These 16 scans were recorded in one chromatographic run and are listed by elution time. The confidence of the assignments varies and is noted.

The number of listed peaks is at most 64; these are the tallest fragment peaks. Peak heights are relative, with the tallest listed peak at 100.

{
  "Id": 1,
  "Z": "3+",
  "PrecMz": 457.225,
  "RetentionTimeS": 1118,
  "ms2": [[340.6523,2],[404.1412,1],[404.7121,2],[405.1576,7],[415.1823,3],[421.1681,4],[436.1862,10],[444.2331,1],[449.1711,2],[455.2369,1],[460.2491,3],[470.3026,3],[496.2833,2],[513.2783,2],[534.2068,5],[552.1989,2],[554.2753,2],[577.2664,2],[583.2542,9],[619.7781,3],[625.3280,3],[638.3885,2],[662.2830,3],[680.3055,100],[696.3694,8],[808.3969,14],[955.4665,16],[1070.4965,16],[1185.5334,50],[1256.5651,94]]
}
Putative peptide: not identified

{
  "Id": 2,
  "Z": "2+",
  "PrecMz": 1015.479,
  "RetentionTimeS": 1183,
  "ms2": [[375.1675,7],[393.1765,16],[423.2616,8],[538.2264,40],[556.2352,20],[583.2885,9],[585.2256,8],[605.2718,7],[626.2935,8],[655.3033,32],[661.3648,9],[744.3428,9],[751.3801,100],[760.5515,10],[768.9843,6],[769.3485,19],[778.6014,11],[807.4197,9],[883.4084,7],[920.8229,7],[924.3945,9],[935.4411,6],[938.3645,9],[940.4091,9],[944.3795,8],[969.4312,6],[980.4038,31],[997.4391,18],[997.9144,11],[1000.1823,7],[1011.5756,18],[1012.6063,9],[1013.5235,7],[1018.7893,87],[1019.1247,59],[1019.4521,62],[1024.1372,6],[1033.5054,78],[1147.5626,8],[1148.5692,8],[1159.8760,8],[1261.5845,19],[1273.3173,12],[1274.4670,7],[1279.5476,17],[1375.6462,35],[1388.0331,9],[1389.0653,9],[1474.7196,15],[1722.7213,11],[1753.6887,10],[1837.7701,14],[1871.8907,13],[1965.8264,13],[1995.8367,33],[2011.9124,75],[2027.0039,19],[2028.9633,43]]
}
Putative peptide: [Carbamidomethyl]-AYTYVNNNPGQPAC[Carbamidomethyl]YLK, 0.70; alternatively another sequence or form, 0.30
Ions assigned: 751.3801 y6, 1033.5054 y9, 538.2264 b4-H2O, 1375.6462 y12, 655.3033 b5, 980.4038 b8-NH3, 556.2352 b4, 1261.5845 y11, 769.3485 b6, 997.4391 b8, 1279.5476 b11, 393.1765 b3, 1474.7196 y13, 583.2885 y4, 1148.5692 y10 iso1, 1147.5626 y10, 423.2616 y3, 883.4084 b7, 375.1675 b3-H2O, 605.2718 internal PAC[Carbamidomethyl]YL

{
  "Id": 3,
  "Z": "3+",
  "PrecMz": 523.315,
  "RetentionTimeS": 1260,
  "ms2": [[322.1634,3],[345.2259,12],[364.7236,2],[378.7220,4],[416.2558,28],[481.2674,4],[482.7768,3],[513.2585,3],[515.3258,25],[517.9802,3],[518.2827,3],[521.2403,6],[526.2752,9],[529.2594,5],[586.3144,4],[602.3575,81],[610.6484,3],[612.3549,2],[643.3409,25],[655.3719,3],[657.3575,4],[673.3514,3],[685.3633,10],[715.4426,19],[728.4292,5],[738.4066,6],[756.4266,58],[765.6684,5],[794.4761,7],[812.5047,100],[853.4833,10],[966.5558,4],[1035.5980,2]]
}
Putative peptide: unknown

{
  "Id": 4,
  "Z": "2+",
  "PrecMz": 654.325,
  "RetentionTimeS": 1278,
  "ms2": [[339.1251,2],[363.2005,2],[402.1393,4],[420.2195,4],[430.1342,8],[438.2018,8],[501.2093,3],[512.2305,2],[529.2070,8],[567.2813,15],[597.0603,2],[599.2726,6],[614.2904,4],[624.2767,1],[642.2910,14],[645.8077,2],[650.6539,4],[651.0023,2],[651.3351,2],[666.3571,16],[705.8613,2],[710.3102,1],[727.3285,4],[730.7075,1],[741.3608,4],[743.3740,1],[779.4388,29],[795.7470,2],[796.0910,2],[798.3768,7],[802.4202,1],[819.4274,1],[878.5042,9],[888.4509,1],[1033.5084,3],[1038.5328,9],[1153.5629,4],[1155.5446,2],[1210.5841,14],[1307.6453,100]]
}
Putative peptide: PGDC[Carbamidomethyl]VLVFGSTR, 0.99
Ions assigned: 1307.6453 parent, 779.4388 y7, 666.3571 y6, 567.2813 y5, 1210.5841 y11, 642.2910 b6, 878.5042 y8, 1038.5328 y9, 430.1342 b4, 529.2070 b5, 614.2904 a6, 1153.5629 y10, 420.2195 y4, 741.3608 b7, 501.2093 a5, 645.8077 parent-NH3 2+, 363.2005 y3, 624.2767 b6-H2O

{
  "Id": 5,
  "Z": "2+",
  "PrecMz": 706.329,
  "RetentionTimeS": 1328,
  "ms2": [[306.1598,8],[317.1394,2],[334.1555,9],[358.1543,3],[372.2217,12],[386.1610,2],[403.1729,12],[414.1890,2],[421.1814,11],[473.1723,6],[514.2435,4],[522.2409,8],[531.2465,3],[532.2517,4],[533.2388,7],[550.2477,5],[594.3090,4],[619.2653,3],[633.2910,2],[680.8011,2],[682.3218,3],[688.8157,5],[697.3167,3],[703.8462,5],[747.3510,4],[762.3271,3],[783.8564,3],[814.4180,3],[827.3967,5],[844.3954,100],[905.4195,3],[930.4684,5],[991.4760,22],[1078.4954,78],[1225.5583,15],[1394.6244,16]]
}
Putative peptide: WFSFPNTC[Carbamidomethyl]PQK, 0.99
Ions assigned: 844.3954 y7, 1078.4954 y9, 991.4760 y8, 1225.5583 y10, 372.2217 y3, 403.1729 b3-H2O, 421.1814 b3, 334.1555 b2, 306.1598 a2, 550.2477 b4-H2O, 514.2435 y4-H2O, 532.2517 y4, 747.3510 y6, 697.3167 parent-H2O 2+, 531.2465 y9-NH3 2+, 762.3271 b6-NH3, 633.2910 y5, 414.1890 y7-NH3 2+

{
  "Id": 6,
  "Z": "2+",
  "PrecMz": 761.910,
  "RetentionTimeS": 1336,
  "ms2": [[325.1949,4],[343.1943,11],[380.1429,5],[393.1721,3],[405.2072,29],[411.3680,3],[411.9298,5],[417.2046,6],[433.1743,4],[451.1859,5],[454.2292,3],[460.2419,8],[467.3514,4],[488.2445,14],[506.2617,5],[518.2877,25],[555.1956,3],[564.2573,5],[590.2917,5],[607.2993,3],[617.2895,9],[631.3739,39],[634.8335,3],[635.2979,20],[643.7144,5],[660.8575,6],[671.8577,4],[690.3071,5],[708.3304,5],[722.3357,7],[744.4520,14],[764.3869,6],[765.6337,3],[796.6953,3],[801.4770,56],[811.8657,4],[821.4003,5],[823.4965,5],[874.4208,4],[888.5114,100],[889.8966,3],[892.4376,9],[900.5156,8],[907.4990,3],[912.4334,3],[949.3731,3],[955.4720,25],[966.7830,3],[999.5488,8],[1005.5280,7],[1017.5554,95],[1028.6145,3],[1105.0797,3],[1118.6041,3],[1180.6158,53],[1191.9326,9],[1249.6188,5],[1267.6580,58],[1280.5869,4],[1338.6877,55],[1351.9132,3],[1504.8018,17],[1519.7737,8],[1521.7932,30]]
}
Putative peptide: unknown

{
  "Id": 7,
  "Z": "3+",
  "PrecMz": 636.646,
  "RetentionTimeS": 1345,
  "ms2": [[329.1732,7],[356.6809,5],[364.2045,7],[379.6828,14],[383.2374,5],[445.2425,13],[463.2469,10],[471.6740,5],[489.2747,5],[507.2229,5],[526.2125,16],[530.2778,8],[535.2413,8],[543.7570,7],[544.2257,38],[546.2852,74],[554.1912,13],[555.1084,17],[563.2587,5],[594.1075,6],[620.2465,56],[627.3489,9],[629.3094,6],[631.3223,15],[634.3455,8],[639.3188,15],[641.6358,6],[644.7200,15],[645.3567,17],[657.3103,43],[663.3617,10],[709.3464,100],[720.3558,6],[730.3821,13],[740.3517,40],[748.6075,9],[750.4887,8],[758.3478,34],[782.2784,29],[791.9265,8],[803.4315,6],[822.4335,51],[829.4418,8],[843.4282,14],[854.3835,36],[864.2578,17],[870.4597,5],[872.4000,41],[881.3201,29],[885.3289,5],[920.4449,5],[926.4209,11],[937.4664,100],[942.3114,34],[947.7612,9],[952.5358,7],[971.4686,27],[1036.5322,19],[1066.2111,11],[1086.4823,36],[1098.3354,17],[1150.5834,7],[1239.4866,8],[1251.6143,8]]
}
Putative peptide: [Carbamidomethyl]-C[Carbamidomethyl]PTQLTNVDLYGNDIK, 0.55; alternatively another sequence or form, 0.45
Ions assigned: 937.4664 y8, 709.3464 y6, 546.2852 y5, 822.4335 y7, 657.3103 b5, 872.4000 b7, 740.3517 b6-H2O, 544.2257 b4, 854.3835 b7-H2O, 1086.4823 b9, 758.3478 b6, 971.4686 b8, 1036.5322 y9, 526.2125 b4-H2O, 1251.6143 y11, 1150.5834 y10, 629.3094 a5, 489.2747 y4, 920.4449 y8-NH3

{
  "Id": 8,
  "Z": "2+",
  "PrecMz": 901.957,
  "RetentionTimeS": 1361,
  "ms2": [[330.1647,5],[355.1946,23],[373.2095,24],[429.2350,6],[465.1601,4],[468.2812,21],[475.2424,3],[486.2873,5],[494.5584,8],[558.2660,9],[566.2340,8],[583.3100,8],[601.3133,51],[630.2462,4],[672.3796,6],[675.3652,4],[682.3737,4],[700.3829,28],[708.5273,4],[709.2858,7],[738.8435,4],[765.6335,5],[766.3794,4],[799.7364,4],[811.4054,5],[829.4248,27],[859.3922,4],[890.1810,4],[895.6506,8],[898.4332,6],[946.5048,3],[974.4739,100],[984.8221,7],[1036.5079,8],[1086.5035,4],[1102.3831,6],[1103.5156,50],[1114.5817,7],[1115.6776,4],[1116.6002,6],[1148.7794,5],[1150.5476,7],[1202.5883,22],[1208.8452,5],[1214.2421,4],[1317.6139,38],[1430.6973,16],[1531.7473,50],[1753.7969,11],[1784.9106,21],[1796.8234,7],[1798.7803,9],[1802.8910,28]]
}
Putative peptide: [Carbamidomethyl]-TITLDVEPSDSIDNVK, 0.65; alternatively another sequence or form, 0.35
Ions assigned: 974.4739 y9, 601.3133 b5, 1103.5156 y10, 1531.7473 y14, 1317.6139 y12, 700.3829 b6, 1802.8910 parent, 829.4248 b7, 373.2095 b3, 355.1946 b3-H2O, 1202.5883 y11, 468.2812 b4-H2O, 1430.6973 y13, 583.3100 b5-H2O, 429.2350 internal TLDV, 486.2873 b4, 330.1647 internal TLD, 811.4054 b7-H2O, 675.3652 y6, 766.3794 y14 2+, 682.3737 b6-H2O, 1086.5035 y10-NH3, 475.2424 y4

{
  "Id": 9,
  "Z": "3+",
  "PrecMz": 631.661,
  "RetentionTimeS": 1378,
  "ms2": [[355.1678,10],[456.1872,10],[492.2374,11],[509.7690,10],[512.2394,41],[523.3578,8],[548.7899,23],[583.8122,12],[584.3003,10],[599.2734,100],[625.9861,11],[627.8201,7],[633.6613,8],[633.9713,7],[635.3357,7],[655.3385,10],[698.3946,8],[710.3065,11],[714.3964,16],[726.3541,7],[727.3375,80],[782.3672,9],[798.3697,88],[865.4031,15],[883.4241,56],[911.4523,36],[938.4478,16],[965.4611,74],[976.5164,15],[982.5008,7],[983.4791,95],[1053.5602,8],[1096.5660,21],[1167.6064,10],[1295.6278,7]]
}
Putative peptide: GNKFFDSVTGLEFRM[Oxidation]K isolated at M+1, 0.25; alternatively RASMAHVGQAPGSPSRQR, 0.10; alternatively GN[Deamidated]KFFDSVTGLEFRM[Oxidation]K, 0.05; alternatively another sequence or form, 0.60
Ions assigned for the first candidate: 548.7899 y9 2+, 1096.5660 y9, 355.1678 b6 2+, 1295.6278 b12, 726.3541 y5

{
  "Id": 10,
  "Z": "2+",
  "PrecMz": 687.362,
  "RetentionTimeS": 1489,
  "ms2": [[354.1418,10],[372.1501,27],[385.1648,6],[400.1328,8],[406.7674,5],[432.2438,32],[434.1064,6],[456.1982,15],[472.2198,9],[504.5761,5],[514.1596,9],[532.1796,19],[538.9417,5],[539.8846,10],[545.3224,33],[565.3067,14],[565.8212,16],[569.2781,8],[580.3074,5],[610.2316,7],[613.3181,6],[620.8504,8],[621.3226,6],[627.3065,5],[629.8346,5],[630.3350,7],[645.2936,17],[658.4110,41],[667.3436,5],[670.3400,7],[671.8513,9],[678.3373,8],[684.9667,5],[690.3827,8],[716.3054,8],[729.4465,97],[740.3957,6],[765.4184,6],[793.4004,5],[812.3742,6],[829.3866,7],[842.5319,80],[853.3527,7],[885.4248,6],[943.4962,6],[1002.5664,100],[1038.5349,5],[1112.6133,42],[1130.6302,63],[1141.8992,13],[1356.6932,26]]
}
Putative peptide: N[Deamidated]QQC[Carbamidomethyl]LALLDAVK, 0.95
Ions assigned: 1002.5664 y9, 729.4465 y7, 842.5319 y8, 1130.6302 y10, 1112.6133 y10-H2O, 658.4110 y6, 545.3224 y5, 432.2438 y4, 372.1501 b3, 532.1796 b4, 565.8212 y10 2+, 354.1418 b3-H2O, 716.3054 b6, 829.3866 b7, 630.3350 y11 2+ iso1, 621.3226 y11-NH3 2+, 629.8346 y11 2+

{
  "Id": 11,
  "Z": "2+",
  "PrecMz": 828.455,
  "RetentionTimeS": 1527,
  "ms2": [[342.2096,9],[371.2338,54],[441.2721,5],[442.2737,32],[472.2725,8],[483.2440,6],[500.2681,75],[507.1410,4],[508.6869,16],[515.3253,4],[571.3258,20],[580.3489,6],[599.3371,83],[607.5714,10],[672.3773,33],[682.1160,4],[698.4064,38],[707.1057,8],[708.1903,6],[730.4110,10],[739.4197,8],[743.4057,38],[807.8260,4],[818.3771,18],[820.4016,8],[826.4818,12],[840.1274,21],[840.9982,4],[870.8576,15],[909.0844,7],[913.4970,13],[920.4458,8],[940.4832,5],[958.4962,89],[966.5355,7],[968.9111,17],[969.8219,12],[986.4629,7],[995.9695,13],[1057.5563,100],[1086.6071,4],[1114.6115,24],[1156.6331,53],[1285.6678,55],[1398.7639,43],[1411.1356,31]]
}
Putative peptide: [Carbamidomethyl]-SILEVVQSATEAPVR, 0.70; alternatively another sequence or form, 0.30
Ions assigned: 1057.5563 y10, 958.4962 y9, 599.3371 b5, 500.2681 b4, 1285.6678 b12, 371.2338 b3, 1156.6331 y11, 1398.7639 y13, 698.4064 b6, 743.4057 y7, 672.3773 y6, 442.2737 y4, 571.3258 y5, 913.4970 b8, 826.4818 b7, 966.5355 b9-H2O, 441.2721 internal LEVV, 940.4832 y9-H2O

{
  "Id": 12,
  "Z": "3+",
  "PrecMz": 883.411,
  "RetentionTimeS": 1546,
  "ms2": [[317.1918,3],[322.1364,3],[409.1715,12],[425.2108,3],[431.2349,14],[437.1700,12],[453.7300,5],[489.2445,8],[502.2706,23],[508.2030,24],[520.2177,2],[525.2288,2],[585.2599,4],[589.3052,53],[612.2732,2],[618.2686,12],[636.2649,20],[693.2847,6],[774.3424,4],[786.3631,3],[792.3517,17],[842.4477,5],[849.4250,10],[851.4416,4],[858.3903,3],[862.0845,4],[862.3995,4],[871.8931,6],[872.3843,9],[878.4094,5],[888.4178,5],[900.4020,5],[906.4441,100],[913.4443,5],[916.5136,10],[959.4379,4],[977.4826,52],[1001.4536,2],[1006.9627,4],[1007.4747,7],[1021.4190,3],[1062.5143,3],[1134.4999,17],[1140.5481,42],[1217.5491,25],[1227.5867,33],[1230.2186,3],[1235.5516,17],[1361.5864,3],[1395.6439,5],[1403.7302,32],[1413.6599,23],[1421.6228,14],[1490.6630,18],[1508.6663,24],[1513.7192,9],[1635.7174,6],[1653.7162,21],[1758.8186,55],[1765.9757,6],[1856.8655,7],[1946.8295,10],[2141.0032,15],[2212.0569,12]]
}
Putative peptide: DTGFAQGVN[Deamidated]DLTWSYAAM[Oxidation]LSANAAR isolated at M+1, 0.25; alternatively DTGFAQGVNDLTWSYAAM[Oxidation]LSANAAR isolated at M+2, 0.20; alternatively another sequence or form, 0.55
Ions assigned for the first candidate: 589.3052 y6, 502.2706 y5, 431.2349 y4, 849.4250 y8, 425.2108 y8 2+, 317.1918 y3

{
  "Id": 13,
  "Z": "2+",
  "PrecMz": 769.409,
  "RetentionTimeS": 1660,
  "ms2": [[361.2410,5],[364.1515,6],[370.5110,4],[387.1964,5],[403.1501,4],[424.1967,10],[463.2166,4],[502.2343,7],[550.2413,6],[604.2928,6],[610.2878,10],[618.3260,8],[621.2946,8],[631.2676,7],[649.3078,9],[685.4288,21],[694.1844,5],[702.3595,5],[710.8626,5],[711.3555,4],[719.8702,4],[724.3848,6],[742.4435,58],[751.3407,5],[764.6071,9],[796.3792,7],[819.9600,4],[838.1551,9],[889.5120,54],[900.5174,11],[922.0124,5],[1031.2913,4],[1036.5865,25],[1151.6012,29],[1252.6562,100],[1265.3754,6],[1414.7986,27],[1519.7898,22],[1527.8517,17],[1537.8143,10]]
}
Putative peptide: EFVLC[Carbamidomethyl]FGTNPLIK, 0.55; alternatively another sequence or form, 0.45
Ions assigned: 742.4435 y7, 889.5120 y8, 685.4288 y6, 1537.8143 parent, 649.3078 b5, 796.3792 b6

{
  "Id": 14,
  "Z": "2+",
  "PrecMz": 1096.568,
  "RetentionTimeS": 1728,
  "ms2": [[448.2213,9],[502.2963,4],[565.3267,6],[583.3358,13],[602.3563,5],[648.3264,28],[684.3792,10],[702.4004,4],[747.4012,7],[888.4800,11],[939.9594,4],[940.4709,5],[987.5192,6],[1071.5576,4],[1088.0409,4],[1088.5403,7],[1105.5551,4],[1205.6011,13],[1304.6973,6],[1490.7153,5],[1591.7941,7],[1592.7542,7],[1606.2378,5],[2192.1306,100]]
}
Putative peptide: none found

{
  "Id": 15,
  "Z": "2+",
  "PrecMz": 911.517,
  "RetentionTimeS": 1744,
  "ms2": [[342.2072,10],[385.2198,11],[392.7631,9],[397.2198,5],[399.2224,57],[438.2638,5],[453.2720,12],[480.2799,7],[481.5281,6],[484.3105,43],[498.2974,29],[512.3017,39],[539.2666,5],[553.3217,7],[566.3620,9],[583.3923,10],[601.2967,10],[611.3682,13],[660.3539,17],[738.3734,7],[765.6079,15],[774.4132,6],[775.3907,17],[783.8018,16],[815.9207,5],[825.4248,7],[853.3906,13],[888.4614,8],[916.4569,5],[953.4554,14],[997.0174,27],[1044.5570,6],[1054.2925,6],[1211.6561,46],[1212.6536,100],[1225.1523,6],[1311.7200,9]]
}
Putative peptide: GLLDIVPAGVLNGEDVIK, 0.80; alternatively another sequence or form, 0.20
Ions assigned: 399.2224 b4, 1211.6561 y12, 484.3105 a5, 512.3017 b5, 660.3539 y6, 611.3682 b6, 774.4132 y7

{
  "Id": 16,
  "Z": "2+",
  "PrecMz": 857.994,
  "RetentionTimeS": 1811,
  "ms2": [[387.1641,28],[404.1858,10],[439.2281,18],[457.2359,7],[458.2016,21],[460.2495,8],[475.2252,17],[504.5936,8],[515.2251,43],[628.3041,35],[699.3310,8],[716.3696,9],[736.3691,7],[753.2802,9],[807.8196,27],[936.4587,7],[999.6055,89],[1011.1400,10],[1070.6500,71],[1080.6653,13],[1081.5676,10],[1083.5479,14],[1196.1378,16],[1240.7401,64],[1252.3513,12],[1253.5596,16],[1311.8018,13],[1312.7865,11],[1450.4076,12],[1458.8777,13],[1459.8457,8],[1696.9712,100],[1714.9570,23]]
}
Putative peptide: none found

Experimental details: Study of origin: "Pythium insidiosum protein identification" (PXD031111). The origin of the sample is Pythium sp. PV So7. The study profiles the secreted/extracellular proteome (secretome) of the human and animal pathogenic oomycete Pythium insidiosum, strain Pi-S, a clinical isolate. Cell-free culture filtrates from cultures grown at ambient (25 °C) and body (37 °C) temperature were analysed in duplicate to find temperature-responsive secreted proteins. Experimental condition: strain: Pi-S; material: cell-free culture filtrate; medium: Sabouraud dextrose broth; time: 7 days; treatment: 25 °C (ambient temperature). Proteins were cut into peptides with trypsin. Acquisition was done on Bruker Daltonics micrOTOF series.